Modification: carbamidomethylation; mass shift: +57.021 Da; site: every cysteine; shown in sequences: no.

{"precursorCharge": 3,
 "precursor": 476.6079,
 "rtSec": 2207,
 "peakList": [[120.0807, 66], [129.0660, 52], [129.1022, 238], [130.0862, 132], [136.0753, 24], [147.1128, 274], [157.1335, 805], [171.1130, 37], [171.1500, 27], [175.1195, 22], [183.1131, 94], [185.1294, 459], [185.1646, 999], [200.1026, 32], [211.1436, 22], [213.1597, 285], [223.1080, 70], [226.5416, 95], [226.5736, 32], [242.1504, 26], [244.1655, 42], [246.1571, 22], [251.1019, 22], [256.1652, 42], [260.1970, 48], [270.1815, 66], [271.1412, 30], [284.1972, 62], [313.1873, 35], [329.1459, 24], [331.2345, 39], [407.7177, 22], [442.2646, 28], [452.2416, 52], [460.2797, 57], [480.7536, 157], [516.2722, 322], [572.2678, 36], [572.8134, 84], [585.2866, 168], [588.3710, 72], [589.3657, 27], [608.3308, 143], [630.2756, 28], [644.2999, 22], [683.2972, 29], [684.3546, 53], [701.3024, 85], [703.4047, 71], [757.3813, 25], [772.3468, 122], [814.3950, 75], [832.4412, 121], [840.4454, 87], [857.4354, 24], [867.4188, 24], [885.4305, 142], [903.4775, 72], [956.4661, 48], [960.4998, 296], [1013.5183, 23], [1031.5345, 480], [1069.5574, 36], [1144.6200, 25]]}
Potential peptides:
  VIAIAGAEDKEAIK: 99%
Mods: none; Elemental formula: C63H110N16O21; Error: -0.9 ppm; Matched intensity: 78%; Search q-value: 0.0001; Protein match: Phosphotransacetylase (Ferpe_2063, H9UF16); Protein positions: 18-31; Organism: Fervidobacterium pennivorans; Precursor neutral mass: 1426.802 Da
Fragment matches: internal AG = 129.07; y1-H2O+ = 129.10; y1-NH3+ = 130.09; y1+ = 147.11; internal IA-CO = 157.13; internal IA = 185.13; a2+ = 185.16; internal AGA = 200.10; b2+ = 213.16; internal IAG = 242.15; internal AIA = 256.17; y2+ = 260.20; b3+ = 284.20; internal AIAG = 313.19; internal AGAE = 329.15; y3+ = 331.23; y7-H2O++ = 407.72; y4-H2O+ = 442.26; y8++ = 452.24; y4+ = 460.28; y9++ = 480.75; y10++ = 516.27; y11++ = 572.81; y5+ = 588.37; y12++ = 608.33; y6+ = 703.40; y7+ = 832.44; b9+ = 840.45; y8+ = 903.48; y9+ = 960.50; y10-H2O+ = 1013.52; y10+ = 1031.53; y11+ = 1144.62

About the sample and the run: The sample was sourced from Fervidobacterium pennivorans DSM 9078. The proteins had been digested by trypsin. Which instrument? Orbitrap Exploris 480.